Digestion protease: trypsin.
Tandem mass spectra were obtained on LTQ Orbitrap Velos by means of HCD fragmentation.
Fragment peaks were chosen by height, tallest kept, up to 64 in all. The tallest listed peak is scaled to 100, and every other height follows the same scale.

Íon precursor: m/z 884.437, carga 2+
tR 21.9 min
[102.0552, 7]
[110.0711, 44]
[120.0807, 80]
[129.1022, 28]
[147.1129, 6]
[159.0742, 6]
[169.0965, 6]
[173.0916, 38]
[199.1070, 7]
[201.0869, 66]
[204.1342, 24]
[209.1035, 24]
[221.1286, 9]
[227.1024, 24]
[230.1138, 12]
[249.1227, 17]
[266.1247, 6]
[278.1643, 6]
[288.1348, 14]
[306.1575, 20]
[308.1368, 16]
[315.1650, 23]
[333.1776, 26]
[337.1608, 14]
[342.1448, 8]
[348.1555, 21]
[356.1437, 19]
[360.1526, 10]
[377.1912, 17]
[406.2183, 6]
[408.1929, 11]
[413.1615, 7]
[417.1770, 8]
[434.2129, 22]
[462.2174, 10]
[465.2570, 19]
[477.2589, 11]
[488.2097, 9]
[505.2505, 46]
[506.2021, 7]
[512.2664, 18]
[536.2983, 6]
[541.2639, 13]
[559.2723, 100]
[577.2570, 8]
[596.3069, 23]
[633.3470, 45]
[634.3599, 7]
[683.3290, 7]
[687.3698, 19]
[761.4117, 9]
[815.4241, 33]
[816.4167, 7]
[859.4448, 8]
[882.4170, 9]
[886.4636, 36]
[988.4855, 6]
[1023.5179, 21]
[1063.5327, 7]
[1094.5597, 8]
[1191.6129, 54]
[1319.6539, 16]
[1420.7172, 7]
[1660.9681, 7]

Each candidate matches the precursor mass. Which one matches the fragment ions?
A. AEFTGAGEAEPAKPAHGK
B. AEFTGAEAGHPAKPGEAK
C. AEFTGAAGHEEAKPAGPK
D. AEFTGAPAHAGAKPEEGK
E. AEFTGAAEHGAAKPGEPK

(D)
The b and y ions that match come to 9 for A, 8 for B, 9 for C, 20 for D and 8 for E.

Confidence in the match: 99%
What each peak is: Imm-E at 102.06, Imm-H at 110.07, Imm-F at 120.08, y1-H2O at 129.10, y1 at 147.11, AP internal at 169.10, a2 at 173.09, PE-CO internal at 199.11, b2 at 201.09, y2 at 204.13, AH internal at 209.10, FT-CO internal at 221.13, PE internal at 227.10, TGA internal at 230.11, FT internal at 249.12, HAG internal at 266.12, PAH internal at 306.16, y3-H2O at 315.17, y3 at 333.18, AHAG internal at 337.16, b3 at 348.16, PEE internal at 356.14, APAH internal at 377.19, PAHAG internal at 434.21, y4 at 462.22, b5-H2O at 488.21, PAHAGA internal at 505.25, y10²⁺ at 512.27, b12²⁺ at 541.26, y5 at 559.27, b6 at 577.26, y12²⁺ at 596.31, y6 at 687.37, y8 at 815.42, b9 at 882.42, y9 at 886.46, y10 at 1023.52, y11 at 1094.56, y12 at 1191.61, y14 at 1319.65, y15 at 1420.72